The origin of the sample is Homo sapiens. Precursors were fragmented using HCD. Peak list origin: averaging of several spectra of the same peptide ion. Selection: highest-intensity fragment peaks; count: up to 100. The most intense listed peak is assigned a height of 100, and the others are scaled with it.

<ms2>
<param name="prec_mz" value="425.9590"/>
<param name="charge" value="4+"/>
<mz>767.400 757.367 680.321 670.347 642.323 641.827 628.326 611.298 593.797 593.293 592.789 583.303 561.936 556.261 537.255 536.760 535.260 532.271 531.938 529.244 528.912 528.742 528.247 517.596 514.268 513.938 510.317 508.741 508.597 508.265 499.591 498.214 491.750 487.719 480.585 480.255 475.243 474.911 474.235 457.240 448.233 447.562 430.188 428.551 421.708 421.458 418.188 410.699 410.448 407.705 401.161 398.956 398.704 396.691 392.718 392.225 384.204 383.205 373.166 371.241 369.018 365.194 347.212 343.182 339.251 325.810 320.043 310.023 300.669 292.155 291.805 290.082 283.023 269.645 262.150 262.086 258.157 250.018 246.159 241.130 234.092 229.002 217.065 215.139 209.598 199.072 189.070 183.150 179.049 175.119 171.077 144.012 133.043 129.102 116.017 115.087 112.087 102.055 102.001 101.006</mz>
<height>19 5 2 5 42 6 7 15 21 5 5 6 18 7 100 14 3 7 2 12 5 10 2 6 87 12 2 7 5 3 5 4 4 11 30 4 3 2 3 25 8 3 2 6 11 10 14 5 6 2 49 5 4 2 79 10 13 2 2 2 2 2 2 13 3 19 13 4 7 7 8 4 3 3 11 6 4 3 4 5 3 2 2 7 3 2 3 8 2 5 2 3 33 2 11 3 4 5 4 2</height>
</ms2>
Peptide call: C[+57.0215]TRPIC[+57.0215]EPC[+57.0215]RRPV
Probability: 0.99
Alternatives: n/a
PTMs: carbamidomethylation on C1, carbamidomethylation on C6 and carbamidomethylation on C9 | Chemical formula: C68H117N25O20S3 | Intensity explained: 65% | Order not fixed by the main ion series: P8-R10, P12-V13
Fragment annotation:
215.14	y2
371.24	y3
392.72	y6(2+)
262.15	y6(3+)
457.24	y7(2+)
537.26	y8(2+)
593.80	y9(2+)
642.32	y10(2+)
428.55	y10(3+)
480.59	y11(3+)
514.27	y12(3+)
262.09	b2
418.19	b3
209.60	b3(2+)
628.33	b5
510.32	y4-17
670.35	y5-17
767.40	y6-17
384.20	y6-17(2+)
448.23	y7-18(2+)
528.25	y8-18(2+)
528.74	y8-17(2+)
401.16	b3-17
498.21	b4-17
611.30	b5-17
133.04	a1
234.09	a2
421.46	prec-18(4+)
421.71	prec-17(4+)
258.16	int(TR)
290.08	int(C[+57.0215]E)
102.06	imm E
112.09	imm R-17
529.24	y8-17(2+) isotope